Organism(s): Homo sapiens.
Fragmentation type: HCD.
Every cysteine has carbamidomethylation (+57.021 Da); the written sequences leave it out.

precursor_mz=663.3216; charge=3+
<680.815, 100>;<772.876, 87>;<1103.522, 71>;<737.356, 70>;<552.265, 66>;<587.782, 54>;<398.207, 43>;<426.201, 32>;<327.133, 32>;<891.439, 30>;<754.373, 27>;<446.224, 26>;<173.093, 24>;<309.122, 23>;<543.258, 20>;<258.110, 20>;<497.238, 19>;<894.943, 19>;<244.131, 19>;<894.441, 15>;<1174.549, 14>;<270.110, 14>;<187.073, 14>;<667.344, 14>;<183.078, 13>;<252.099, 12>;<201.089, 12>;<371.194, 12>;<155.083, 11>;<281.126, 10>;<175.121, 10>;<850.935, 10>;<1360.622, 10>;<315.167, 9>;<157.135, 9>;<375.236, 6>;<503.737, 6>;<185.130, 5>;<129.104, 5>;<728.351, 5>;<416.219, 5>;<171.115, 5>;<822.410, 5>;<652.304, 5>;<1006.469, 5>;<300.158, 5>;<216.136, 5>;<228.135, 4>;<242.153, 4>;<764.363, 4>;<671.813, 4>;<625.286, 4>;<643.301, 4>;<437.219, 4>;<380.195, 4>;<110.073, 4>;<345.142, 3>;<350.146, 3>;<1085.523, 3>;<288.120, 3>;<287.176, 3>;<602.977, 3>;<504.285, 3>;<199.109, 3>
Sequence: EASGVALGEAPDHSYESLR (99%)
PTMs: none | Formula: C84H130N24O32 | Intensity explained: 87% | Bonds covered: 16 of 18 | From protein: Delta(3,5)-Delta(2,4)-dienoyl-CoA isomerase, mitochondrial (ECH1, Q13011) | Order not fixed by the main ion series: E1-A2, S17-L18
Annotated peaks: 680.815 = y12(2+), 772.876 = y14(2+), 1103.522 = y9, 737.356 = y13(2+), 552.265 = y9(2+), 587.782 = y10(2+), 426.201 = b5-18, 327.133 = b4-18, 891.439 = y7, 754.373 = y6, 446.224 = y7(2+), 173.093 = a2, 543.258 = y9-18(2+), 258.110 = internal GEA, 497.238 = b6-18, 894.943 = y17(2+) iso1, 244.131 = y4-17(2+), 894.441 = y17(2+), 1174.549 = y10, 270.110 = b3-18, 187.073 = internal GE, 667.344 = y5, 183.078 = b2-18, 201.089 = b2, 371.194 = internal ALGE, 175.121 = y1, 1360.622 = y12, 315.167 = internal ASGV, 157.135 = internal AL-28, 375.236 = y3, 503.737 = y8(2+), 185.130 = internal AL, 728.351 = y13-18(2+), 171.115 = internal VA, 822.410 = y15(2+), 652.304 = y11(2+), 1006.469 = y8, 300.158 = internal LGE, 228.135 = internal GVA, 242.153 = internal ALG, 764.363 = y14-17(2+), 671.813 = y12-18(2+), 643.301 = y11-18(2+), 437.219 = y7-18(2+), 110.073 = imm(H), 345.142 = b4, 350.146 = internal PDH, 1085.523 = y9-18, 288.120 = b3, 504.285 = y4